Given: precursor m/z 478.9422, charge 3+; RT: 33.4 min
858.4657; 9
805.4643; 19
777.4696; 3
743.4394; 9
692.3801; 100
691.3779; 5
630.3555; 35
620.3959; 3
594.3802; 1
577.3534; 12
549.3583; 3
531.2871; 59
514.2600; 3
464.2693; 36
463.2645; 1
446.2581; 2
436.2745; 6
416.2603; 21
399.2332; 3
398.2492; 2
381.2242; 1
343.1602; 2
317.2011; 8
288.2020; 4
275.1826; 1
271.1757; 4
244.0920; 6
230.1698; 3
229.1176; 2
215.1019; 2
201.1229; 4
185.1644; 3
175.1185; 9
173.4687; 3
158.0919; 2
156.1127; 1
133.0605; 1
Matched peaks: 175.12 y(1) | 288.20 y(2) | 416.26 y(3) | 531.29 y(4) | 630.36 y(5) | 743.44 y(6) | 858.47 y(7) | 317.20 b(1) | 464.27 b(2) | 577.35 b(3) | 692.38 b(4) | 805.46 b(5) | 158.09 y(1)-NH3 | 271.18 y(2)-NH3 | 398.25 y(3)-H2O | 399.23 y(3)-NH3 | 514.26 y(4)-NH3 | 446.26 b(2)-H2O | 436.27 a(2) | 549.36 a(3) | 777.47 a(5) | 201.12 internal ID-CO | 215.10 internal VD | 229.12 internal ID | 244.09 internal DQ | 343.16 internal VDQ | 230.17 tag ion
Best candidate: (+229.16)-SFIDLVDQIR (confidence 99%)
Mods: a TMT 6/10/11-plex tag on the N-terminus; Elemental formula: C62[13C]4H108N15[15N]O19; Explained intensity: 95%; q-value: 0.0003; Source protein: Phosphoribosylaminoimidazole carboxylase (CTHT_0054820, G0SBU5); Protein positions: 402-411; Measured neutral mass: 1433.805 Da; Residues the ladder does not order: none

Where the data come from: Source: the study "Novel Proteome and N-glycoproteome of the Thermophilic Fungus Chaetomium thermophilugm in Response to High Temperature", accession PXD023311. This sample is of Thermochaetoides thermophila origin. The sample: strain: CGMCC 3.17990; material: mycelium; medium: CCM medium; time: 3 days growth; temperature: 30, 50 and 55 °C mixed in one TMT set; fraction: 11. The digestion used trypsin. The instrument in this experiment was Q Exactive Plus; ions were fragmented by HCD.